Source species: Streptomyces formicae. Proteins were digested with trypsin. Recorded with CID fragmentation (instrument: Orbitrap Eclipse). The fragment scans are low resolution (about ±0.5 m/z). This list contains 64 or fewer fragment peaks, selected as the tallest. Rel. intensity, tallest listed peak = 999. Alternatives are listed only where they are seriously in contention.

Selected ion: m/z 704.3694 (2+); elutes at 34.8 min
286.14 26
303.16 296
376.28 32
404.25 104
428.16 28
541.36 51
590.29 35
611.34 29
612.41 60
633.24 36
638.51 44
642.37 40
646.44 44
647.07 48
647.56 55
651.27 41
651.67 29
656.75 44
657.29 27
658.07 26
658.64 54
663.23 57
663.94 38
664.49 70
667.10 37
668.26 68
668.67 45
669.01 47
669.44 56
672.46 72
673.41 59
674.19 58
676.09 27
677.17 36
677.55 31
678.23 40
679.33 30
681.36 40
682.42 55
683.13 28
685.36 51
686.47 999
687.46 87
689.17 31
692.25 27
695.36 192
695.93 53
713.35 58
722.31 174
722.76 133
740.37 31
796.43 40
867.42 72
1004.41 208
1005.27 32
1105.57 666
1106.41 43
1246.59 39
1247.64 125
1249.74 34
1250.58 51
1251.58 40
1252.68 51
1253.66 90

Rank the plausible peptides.
[+304.2071]-VHAYTNDQR (0.95)

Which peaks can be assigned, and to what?
303.16 → y2
633.24 → y5
796.43 → y6
867.42 → y7
1004.41 → y8
404.25 → b1
541.36 → b2
612.41 → b3
1105.57 → b7
286.14 → y2-NH3
376.28 → a1
695.36 → precursor-H2O++
1005.27 → y8 iso1
1106.41 → b7 iso1